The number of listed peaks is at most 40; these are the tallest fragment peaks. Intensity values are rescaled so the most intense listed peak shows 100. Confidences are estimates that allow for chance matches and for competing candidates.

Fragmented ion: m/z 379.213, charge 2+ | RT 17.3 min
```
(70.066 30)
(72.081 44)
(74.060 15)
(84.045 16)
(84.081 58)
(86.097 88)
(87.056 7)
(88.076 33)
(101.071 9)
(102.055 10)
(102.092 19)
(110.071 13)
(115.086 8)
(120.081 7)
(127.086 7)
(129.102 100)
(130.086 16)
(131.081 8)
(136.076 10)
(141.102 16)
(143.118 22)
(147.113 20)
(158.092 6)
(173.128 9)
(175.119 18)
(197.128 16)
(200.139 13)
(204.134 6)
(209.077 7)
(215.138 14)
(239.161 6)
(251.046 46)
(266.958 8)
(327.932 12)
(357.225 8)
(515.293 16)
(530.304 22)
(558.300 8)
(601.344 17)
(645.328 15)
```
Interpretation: not identified

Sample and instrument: The sample: material: lung. Enzyme: trypsin. Method used for fragmentation: HCD.